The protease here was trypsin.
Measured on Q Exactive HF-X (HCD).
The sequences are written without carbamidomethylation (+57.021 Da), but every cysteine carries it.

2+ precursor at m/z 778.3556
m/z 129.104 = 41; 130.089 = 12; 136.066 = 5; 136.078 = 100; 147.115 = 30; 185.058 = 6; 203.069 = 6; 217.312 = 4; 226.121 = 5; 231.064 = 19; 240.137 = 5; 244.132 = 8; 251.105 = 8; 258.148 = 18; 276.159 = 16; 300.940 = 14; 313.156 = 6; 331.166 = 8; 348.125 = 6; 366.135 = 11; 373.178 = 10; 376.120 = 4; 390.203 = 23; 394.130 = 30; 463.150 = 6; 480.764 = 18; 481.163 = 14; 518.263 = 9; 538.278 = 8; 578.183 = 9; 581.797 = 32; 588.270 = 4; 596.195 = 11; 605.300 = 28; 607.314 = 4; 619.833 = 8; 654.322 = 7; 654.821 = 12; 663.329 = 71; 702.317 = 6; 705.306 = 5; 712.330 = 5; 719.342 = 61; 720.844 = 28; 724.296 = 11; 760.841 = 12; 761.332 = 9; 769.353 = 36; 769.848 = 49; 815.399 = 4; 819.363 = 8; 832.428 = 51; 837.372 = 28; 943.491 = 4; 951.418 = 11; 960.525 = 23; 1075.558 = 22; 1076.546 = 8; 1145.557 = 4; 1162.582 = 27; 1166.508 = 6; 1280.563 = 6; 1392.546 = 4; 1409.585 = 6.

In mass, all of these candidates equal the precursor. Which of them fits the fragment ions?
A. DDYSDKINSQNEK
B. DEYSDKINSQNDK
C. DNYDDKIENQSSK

A
For the b and y ions, the match counts are 24 for A, 4 for B and 4 for C.

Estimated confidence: very high, 99%
Peak assignments: 129.104 -> y1-H2O, 130.089 -> y1-NH3, 136.078 -> Y immonium, 147.115 -> y1, 203.069 -> a2, 231.064 -> b2, 244.132 -> DK internal, 251.105 -> YS internal, 258.148 -> y2-H2O, 276.159 -> y2, 313.156 -> SDK-H2O internal, 331.166 -> SDK internal, 366.135 -> a3, 373.178 -> y3-NH3, 376.120 -> b3-H2O, 390.203 -> y3, 394.130 -> b3, 463.150 -> b4-H2O, 480.764 -> y8^2, 481.163 -> b4, 518.263 -> y4, 538.278 -> y9^2, 578.183 -> b5-H2O, 581.797 -> y10^2, 588.270 -> y5-NH3, 596.195 -> b5, 605.300 -> y5, 654.322 -> y11-H2O^2, 654.821 -> y11-NH3^2, 663.329 -> y11^2, 702.317 -> y6-NH3, 705.306 -> b12^2, 712.330 -> y12-NH3^2, 719.342 -> y6, 720.844 -> y12^2, 769.353 -> precursor-H2O^2, 769.848 -> precursor-NH3^2, 815.399 -> y7-NH3, 819.363 -> b7-H2O, 832.428 -> y7, 837.372 -> b7, 943.491 -> y8-NH3, 951.418 -> b8, 960.525 -> y8, 1075.558 -> y9, 1145.557 -> y10-NH3, 1162.582 -> y10, 1166.508 -> b10, 1280.563 -> b11